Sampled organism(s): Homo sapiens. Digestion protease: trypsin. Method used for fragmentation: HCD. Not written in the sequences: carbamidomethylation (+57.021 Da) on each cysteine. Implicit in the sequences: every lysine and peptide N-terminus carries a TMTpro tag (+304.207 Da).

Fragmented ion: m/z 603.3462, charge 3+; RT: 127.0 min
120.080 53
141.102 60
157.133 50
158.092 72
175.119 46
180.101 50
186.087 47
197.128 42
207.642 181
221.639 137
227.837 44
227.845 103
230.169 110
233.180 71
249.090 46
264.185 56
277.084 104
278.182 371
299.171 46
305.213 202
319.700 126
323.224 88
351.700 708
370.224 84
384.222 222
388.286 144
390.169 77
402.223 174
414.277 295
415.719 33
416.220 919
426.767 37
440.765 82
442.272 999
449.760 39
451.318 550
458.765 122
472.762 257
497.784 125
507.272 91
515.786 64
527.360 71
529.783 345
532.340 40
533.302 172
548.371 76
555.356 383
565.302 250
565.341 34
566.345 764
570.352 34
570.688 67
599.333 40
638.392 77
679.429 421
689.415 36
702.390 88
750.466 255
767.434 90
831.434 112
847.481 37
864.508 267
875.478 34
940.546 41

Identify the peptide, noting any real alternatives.
HLM(ox)ELNALDK (0.99)

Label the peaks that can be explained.
451.318 y1; 566.345 y2; 679.429 y3; 750.466 y4; 864.508 y5; 442.272 b1; 221.639 b1^2; 555.356 b2; 278.182 b2^2; 702.390 b3; 351.700 b3^2; 831.434 b4; 416.220 b4^2; 472.762 b5^2; 529.783 b6^2; 565.302 b7^2; 847.481 y5-NH3; 638.392 b3-CH4SO; 767.434 b4-CH4SO; 414.277 a1; 527.360 a2; 158.092 internal-NA-CO; 186.087 internal-NA; 249.090 internal-M(ox)E-CO; 277.084 internal-M(ox)E; 299.171 internal-LNA; 390.169 internal-LM(ox)E; 305.213 cleaved tag

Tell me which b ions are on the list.
b1, b2, b3, b4, b5, b6 and b7.